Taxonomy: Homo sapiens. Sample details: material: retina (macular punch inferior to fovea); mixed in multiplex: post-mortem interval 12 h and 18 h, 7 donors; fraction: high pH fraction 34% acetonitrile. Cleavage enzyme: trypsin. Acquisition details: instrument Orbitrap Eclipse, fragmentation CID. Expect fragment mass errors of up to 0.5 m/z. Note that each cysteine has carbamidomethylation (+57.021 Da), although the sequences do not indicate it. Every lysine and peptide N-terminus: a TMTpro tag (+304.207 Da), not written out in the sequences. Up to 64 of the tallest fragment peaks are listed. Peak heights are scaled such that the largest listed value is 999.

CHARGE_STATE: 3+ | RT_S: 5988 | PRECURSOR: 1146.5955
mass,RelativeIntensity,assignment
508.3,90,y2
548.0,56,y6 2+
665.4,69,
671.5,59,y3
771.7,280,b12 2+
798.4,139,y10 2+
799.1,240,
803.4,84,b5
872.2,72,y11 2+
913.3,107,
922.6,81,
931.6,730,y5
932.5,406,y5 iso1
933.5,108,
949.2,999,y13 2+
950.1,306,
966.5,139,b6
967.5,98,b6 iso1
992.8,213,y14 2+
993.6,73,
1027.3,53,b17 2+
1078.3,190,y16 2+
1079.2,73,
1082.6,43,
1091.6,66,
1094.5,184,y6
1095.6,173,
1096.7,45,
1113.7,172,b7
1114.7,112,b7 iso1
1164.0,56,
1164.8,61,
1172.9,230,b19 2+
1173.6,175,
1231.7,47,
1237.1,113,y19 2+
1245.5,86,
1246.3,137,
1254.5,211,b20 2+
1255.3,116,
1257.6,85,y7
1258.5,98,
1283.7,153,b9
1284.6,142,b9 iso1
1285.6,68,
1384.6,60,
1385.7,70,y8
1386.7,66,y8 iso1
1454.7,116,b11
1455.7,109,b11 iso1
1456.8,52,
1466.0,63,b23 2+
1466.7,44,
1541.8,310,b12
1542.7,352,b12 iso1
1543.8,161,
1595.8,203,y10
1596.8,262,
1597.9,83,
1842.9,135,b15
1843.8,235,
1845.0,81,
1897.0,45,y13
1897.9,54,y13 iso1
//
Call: VGNVEYFGLGNSPGFPLQYYPYYGK [99%]
Elemental formula: C153[13C]14H235N31[15N]4O43 | Calculated monoisotopic mass: 3436.7629 Da | Precursor error: +0.5 ppm | Matched intensity: 67% | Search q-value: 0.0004